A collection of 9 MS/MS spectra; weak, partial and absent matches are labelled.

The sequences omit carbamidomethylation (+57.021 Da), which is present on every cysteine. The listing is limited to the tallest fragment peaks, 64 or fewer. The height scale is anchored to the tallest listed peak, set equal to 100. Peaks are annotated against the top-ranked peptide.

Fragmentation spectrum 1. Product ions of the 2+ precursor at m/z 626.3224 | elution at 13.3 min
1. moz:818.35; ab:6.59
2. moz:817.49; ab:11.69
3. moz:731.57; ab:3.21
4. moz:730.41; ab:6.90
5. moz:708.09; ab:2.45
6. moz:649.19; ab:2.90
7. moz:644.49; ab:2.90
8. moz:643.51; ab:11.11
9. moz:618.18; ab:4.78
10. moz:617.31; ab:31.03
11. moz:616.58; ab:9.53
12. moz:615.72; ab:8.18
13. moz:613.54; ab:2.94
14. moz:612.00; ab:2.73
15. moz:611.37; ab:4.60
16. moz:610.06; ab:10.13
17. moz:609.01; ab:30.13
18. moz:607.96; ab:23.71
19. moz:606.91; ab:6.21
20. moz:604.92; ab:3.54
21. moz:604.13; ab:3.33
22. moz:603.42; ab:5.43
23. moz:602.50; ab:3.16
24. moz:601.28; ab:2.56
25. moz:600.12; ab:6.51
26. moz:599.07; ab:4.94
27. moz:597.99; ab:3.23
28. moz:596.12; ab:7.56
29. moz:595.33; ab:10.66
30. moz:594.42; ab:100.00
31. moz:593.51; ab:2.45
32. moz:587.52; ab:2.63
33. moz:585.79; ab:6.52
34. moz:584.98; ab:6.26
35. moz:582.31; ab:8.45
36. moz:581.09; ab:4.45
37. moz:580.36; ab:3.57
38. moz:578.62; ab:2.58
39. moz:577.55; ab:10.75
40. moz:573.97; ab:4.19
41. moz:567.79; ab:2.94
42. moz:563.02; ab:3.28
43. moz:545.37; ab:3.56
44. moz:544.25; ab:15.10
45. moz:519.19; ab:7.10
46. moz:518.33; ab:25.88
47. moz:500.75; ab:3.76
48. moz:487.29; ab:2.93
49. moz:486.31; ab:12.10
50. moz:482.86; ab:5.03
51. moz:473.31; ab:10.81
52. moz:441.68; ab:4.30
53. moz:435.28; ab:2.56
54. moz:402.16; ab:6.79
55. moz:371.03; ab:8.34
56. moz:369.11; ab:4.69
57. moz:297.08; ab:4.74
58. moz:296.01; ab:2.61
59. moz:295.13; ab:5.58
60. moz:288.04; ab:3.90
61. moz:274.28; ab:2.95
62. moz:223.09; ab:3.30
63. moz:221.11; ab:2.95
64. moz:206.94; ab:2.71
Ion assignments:
274.28  y2
288.04  b3
402.16  y3
473.31  y4
518.33  y10++
544.25  y5
545.37  y5 M+1
609.01  b6
610.06  b6 M+1
617.31  p-H2O++
643.51  y6
644.49  y6 M+1
730.41  y7
731.57  y7 M+1
817.49  y8
818.35  y8 M+1
Leading candidate: SEAM[+15.9949]SSVAAKVR 99%
PTMs: oxidation on M4; Error: +1.1 ppm; Organism: Homo sapiens

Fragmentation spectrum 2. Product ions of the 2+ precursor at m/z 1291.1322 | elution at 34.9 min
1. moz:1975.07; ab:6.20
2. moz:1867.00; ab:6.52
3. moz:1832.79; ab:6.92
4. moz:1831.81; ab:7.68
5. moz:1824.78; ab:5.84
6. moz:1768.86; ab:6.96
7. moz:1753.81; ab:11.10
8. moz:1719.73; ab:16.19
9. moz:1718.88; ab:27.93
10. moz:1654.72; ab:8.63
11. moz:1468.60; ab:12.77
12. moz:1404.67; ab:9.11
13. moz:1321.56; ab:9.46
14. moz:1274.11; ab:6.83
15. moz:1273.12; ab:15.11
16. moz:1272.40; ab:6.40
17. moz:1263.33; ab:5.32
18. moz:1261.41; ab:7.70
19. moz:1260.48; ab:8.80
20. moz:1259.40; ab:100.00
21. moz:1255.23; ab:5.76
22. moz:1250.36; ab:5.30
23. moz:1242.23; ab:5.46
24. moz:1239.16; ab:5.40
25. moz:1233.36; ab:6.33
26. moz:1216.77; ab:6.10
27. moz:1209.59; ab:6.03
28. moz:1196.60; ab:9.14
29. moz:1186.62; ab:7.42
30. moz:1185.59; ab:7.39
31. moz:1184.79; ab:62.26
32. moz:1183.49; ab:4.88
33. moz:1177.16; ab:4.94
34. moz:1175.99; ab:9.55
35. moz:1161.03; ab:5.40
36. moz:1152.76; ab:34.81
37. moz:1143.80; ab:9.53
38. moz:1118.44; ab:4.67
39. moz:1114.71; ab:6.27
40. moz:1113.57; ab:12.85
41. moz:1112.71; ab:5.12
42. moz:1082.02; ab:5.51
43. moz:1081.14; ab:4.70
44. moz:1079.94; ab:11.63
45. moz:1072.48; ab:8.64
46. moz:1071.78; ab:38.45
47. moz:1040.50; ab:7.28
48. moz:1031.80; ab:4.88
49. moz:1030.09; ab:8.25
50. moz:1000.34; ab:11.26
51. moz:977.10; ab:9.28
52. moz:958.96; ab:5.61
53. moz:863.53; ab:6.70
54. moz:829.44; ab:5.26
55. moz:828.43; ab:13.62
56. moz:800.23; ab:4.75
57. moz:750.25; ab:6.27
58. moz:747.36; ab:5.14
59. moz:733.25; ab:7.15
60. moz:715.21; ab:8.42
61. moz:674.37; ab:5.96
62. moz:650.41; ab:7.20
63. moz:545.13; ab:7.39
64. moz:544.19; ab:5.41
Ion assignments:
544.19  y5
715.21  y7
733.25  b7-NH3
750.25  b7
828.43  y8
829.44  y8 M+1
863.53  b8
1000.34  b9
1071.78  y19++
1113.57  b10
1114.71  b10 M+1
1184.79  y21++
1321.56  y12
1468.60  y13
1718.88  y15
1719.73  y15 M+1
1753.81  b15
1831.81  y16
1832.79  y16 M+1
1867.00  b16
Leading candidate: VNPEPNVIHIM[+15.9949]GCYILGNPNGEK 90%
PTMs: oxidation on M11; Error: +1.3 ppm; Organism: Homo sapiens

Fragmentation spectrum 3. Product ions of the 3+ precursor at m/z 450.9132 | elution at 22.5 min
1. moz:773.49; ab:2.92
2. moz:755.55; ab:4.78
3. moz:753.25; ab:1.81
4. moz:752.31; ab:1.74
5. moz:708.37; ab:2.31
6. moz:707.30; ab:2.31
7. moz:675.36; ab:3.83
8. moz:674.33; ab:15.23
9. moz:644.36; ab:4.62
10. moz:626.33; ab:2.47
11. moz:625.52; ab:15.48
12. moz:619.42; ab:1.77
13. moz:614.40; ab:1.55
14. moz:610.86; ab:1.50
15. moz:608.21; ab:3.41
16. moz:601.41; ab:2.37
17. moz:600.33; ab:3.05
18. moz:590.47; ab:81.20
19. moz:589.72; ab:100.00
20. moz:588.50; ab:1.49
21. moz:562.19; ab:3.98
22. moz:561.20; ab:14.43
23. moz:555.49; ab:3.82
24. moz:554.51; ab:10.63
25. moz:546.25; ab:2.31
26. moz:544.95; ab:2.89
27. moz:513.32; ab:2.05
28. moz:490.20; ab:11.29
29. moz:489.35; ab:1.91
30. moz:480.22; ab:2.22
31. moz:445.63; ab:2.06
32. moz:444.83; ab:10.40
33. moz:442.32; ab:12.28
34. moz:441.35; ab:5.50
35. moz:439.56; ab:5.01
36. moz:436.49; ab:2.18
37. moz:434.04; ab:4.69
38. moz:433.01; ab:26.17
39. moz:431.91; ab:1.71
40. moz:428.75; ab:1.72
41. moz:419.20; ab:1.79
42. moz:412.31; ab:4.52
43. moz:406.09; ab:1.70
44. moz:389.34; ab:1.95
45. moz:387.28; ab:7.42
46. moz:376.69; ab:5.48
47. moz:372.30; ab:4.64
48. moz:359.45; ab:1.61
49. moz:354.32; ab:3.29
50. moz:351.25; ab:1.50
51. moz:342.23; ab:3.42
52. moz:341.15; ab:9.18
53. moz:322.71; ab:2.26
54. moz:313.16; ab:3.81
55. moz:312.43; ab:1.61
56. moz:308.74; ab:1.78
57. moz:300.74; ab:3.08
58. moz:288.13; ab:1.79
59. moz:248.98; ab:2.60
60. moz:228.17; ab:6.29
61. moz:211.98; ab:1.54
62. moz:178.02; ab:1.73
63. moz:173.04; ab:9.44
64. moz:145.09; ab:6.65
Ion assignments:
228.17  b2
300.74  b6++
313.16  a3
341.15  b3
444.83  p-H2O+++
490.20  b9++
513.32  b5
600.33  b6
Leading candidate: LNLDGSNYTLLK 90%
PTMs: none; Error: -1.0 ppm; Organism: Homo sapiens

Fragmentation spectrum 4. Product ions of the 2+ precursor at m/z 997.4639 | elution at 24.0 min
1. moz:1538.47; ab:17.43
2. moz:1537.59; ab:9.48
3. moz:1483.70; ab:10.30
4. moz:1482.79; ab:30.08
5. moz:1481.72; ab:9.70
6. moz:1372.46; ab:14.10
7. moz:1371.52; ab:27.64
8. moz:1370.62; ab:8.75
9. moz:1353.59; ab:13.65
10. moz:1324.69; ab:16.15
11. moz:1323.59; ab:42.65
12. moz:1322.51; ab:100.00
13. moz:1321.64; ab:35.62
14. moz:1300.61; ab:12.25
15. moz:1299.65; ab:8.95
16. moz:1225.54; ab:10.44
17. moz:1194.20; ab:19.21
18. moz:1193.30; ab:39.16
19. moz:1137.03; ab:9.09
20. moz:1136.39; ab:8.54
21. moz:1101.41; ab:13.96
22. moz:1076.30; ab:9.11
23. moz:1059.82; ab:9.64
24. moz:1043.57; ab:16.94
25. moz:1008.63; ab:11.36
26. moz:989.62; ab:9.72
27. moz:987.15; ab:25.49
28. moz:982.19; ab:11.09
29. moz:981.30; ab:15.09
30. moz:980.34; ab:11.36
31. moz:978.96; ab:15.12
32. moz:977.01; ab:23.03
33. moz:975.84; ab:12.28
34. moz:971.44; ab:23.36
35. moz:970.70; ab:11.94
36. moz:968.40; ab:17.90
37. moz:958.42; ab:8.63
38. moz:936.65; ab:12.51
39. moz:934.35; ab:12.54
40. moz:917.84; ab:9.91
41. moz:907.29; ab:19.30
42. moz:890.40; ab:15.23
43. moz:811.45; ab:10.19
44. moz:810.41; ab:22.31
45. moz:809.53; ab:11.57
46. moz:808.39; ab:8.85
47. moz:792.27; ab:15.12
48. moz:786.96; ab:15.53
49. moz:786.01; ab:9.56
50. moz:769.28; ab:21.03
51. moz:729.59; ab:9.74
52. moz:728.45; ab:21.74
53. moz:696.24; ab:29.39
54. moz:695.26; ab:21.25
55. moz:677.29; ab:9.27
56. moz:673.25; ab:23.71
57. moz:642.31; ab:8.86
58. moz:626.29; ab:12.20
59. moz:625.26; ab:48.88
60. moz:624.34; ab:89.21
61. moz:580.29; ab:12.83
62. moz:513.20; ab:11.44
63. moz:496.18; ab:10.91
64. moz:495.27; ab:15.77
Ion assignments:
495.27  b5-H2O or y10-H2O++
513.20  b5
624.34  y6
673.25  b6
695.26  y7
808.39  y8
936.65  y9
1299.65  b12
1321.64  y13
1353.59  b13-NH3
1370.62  b13
1481.72  y14
Leading candidate: [-17.0265]-QGSKECPGCAQLAPGPTPR 90%
PTMs: cyclisation to pyroglutamate on the N-terminus; Error: -0.7 ppm; Organism: Homo sapiens

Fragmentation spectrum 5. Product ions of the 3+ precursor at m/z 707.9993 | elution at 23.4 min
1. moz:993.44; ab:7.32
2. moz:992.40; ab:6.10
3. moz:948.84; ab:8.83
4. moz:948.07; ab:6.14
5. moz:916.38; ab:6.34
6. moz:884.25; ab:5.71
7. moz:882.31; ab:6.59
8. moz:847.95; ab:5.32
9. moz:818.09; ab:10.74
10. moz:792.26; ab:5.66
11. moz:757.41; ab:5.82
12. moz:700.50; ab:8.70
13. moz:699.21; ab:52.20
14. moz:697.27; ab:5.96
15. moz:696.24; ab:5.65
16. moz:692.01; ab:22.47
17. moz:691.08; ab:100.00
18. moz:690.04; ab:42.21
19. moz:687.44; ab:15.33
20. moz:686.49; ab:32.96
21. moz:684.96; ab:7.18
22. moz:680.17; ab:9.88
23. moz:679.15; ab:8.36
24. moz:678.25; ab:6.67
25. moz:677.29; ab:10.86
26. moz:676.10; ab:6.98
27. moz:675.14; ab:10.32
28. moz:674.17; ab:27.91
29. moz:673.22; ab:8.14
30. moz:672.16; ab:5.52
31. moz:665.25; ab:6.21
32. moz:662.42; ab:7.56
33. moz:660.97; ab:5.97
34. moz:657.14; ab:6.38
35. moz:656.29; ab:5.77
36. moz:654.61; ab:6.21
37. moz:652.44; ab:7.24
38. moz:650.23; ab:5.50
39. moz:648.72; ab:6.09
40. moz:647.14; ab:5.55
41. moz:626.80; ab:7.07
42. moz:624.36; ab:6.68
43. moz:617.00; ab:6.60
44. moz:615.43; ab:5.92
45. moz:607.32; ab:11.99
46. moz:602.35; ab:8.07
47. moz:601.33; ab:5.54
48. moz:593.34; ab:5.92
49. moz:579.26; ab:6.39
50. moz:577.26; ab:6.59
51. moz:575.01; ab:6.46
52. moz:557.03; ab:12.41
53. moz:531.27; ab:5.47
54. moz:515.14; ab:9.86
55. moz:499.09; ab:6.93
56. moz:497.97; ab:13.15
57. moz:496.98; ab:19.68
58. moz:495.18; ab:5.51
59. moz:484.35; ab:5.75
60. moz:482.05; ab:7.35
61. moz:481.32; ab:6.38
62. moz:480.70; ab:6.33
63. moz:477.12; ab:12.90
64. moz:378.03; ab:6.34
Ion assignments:
484.35  b4
496.98  y8++
557.03  b10-H2O++
607.32  b11-H2O++
677.29  y5
792.26  y6
948.84  y16++
992.40  y8
Leading candidate: IIEKDVM[+15.9949]EGVTVDDHM[+15.9949]MK 45%; or IIEKDVM[+15.9949]EGVTVDDHMM[+15.9949]K 40%
Organism: Homo sapiens

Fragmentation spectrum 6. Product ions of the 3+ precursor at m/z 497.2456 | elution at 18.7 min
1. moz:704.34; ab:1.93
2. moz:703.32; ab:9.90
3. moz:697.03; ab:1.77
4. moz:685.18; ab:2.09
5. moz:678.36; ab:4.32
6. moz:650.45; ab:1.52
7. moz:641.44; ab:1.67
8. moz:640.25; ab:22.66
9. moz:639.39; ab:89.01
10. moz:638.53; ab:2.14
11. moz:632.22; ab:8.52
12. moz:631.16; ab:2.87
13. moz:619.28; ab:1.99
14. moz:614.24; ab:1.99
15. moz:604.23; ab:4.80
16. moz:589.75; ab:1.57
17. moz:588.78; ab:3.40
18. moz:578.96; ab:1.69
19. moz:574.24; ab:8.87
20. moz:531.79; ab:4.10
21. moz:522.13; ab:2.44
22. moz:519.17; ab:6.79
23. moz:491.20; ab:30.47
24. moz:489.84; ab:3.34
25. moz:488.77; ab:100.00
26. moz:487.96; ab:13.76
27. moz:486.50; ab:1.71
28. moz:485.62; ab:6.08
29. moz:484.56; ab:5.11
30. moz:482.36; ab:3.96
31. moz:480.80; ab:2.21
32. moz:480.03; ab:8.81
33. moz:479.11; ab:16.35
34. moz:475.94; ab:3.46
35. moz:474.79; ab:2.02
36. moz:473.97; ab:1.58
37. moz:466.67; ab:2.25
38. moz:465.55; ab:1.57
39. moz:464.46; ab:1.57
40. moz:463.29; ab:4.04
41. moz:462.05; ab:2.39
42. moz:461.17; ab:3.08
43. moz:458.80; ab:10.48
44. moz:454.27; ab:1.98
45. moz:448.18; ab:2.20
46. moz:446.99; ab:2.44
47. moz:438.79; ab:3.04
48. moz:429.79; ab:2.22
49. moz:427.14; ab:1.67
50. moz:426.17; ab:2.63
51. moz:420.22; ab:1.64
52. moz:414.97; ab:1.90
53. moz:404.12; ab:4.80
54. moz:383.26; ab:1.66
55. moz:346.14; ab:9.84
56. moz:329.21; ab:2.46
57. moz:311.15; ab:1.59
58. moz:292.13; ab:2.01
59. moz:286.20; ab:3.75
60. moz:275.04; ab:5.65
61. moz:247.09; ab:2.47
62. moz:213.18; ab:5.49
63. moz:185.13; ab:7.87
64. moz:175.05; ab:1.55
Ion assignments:
185.13  b2
426.17  b4
488.77  b8++
491.20  p-H2O+++
Leading candidate: ALKIM[+15.9949]QQM[+15.9949]SDHR 50%; or PSTEDRERGISSR 10%

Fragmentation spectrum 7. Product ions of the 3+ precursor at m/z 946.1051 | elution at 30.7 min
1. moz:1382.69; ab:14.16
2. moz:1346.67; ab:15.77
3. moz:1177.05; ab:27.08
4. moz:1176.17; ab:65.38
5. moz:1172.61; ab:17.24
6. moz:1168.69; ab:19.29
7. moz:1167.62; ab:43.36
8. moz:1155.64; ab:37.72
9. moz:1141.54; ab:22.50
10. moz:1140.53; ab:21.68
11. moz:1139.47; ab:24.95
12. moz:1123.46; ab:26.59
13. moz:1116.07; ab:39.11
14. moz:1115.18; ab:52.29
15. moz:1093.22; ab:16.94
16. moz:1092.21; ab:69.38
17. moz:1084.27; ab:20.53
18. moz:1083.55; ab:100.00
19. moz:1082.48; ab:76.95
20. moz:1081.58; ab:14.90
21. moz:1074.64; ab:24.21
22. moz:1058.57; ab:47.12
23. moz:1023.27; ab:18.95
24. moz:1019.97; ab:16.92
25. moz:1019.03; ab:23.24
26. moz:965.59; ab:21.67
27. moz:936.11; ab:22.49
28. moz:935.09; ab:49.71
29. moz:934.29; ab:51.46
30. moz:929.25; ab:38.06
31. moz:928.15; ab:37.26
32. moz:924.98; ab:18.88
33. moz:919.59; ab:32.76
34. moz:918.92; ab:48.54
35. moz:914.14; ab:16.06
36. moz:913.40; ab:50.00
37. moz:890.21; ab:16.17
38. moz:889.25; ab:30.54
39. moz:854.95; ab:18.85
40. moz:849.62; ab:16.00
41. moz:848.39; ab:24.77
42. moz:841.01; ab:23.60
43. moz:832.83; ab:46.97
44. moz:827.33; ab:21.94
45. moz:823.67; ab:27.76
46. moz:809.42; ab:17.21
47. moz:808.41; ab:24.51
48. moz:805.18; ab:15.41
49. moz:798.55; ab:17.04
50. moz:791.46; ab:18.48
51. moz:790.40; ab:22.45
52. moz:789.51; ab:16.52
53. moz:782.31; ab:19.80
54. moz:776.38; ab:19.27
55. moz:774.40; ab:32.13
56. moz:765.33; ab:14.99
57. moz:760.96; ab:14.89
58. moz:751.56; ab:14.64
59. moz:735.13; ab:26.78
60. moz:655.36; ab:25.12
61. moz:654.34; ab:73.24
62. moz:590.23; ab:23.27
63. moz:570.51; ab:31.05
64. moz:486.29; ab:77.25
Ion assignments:
486.29  y4
590.23  b6-H2O
654.34  y6
655.36  y6 M+1
765.33  y7-NH3
774.40  b8-H2O
776.38  y14++
782.31  y7
805.18  y15++
827.33  y23+++
848.39  y16++
929.25  y8
965.59  y18++
1019.03  b20-H2O++
1023.27  y19++
1058.57  y9 or y20++
1092.21  b21++
1115.18  y21++
1123.46  b11-H2O
1141.54  b11
1155.64  y10
1176.17  b23++
Leading candidate: NGADHLLADAYSGHDGSPEM[+15.9949]QPAPQNK 85%
PTMs: oxidation on M20; Error: +14.7 ppm; Organism: Homo sapiens

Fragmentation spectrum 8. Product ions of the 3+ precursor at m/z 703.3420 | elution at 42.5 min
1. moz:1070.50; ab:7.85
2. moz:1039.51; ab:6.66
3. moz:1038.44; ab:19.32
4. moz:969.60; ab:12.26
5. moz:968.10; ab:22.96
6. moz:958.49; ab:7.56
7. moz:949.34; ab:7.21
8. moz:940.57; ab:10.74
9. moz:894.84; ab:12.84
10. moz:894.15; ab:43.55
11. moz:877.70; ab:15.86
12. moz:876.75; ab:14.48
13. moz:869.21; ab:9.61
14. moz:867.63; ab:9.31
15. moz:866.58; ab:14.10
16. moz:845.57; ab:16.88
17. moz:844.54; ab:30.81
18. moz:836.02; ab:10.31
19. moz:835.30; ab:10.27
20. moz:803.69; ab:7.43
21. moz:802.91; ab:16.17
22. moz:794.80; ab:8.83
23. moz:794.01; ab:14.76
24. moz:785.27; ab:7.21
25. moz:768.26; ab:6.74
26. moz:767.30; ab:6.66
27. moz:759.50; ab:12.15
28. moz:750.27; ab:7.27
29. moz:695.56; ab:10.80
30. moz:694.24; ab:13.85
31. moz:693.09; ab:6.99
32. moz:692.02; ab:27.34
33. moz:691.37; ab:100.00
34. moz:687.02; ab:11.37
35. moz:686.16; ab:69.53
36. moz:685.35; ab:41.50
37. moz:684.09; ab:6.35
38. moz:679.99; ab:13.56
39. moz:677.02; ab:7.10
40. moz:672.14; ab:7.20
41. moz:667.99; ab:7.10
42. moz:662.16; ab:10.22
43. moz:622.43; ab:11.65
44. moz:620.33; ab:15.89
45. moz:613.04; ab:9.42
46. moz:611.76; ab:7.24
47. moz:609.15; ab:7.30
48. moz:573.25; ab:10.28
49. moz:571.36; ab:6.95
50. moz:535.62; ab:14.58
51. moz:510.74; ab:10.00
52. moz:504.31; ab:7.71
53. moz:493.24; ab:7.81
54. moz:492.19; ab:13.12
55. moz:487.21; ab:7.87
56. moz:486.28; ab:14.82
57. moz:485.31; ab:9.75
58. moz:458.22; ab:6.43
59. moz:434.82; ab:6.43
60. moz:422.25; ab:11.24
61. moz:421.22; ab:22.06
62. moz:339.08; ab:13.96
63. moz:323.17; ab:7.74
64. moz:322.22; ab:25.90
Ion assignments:
322.22  y2
339.08  b3-H2O
421.22  y3
434.82  y7++
485.31  y8++
486.28  b4-H2O
492.19  y4
504.31  b4
510.74  b9-H2O++
535.62  y9++
571.36  y10++
573.25  b5-H2O
611.76  b11-H2O++
620.33  y5
686.16  y12++
759.50  y13++
767.30  y6
802.91  y14++
844.54  b15++
866.58  b7
867.63  b7 M+1
876.75  y15++
894.15  b16++
949.34  b8-H2O
958.49  b17-H2O++
969.60  y8
1038.44  b9
1039.51  b9 M+1
1070.50  y9
Leading candidate: ENLFSFQTATTTM[+15.9949]QAVFR 99%
PTMs: oxidation on M13; Error: -0.1 ppm; Organism: Homo sapiens

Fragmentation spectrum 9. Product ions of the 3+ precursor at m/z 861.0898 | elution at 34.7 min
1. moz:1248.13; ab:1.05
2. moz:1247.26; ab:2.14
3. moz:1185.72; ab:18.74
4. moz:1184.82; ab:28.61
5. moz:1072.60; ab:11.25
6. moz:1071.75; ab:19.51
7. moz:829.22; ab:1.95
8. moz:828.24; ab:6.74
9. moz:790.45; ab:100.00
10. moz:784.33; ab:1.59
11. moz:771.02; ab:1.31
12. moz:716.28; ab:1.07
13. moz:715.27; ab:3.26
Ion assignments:
715.27  y7
716.28  y7 M+1
790.45  y21+++
1071.75  y19++
1184.82  y21++
Leading candidate: VNPEPNVIHIM[+15.9949]GCYILGNPNGEK 60%

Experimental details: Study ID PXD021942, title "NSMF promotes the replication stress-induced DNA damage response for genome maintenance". Sampled organism(s): Homo sapiens. Sample conditions: strain: HEK293T; material: cell lysate; extract: FLAG-M2 immunoprecipitation, in-gel digest. The peptides result from digestion with trypsin. Measured on Orbitrap Fusion Lumos (CID). Low-resolution MS/MS; allow 0.5 m/z on fragment masses.